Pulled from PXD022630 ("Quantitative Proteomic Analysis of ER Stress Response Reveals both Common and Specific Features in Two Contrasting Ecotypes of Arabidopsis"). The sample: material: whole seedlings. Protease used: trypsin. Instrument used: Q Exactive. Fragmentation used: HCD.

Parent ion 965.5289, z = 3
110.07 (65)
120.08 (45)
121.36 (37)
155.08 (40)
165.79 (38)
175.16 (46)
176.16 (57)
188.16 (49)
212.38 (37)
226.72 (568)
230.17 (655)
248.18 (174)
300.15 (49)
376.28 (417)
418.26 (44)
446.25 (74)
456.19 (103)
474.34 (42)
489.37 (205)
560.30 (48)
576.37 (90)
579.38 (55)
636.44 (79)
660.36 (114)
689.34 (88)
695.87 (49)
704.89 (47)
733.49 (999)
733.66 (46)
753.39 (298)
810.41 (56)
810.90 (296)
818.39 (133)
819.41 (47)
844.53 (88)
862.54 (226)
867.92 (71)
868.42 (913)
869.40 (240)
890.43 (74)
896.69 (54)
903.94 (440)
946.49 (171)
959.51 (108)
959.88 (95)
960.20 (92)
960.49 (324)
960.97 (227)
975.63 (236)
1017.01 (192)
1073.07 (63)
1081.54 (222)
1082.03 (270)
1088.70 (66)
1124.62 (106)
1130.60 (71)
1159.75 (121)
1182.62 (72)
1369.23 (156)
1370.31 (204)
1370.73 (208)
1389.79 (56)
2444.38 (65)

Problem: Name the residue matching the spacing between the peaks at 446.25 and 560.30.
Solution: The gap amounts to 114.05; the matching residue is asparagine (N) at residue mass 114.04.

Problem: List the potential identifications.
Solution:
  (tmt)-SENEESGK(tmt)ADDDAILEPFLK(tmt) (0.99)

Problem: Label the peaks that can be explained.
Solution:
- F immonium, 120.08
- cleaved tag, 230.17
- y(1), 376.28
- a(2), 418.26
- b(2), 446.25
- y(2), 489.37
- b(3), 560.30
- y(3), 636.44
- b(8)++, 660.36
- b(4), 689.34
- b(9)++, 695.87
- y(4), 733.49
- b(10)++, 753.39
- b(11)++, 810.90
- b(5), 818.39
- b(5) iso1, 819.41
- y(5)-H2O, 844.53
- y(5), 862.54
- b(12)++, 868.42
- b(13)++, 903.94
- precursor-H2O+++, 959.51
- b(14)++, 960.49
- y(6), 975.63
- b(15)++, 1017.01
- b(16)++, 1081.54
- b(16)++ iso1, 1082.03
- y(7), 1088.70
- y(8), 1159.75
- y(10), 1389.79

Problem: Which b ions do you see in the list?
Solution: b2, b3, b4, b5, b8, b9, b10, b11, b12, b13, b14, b15 and b16.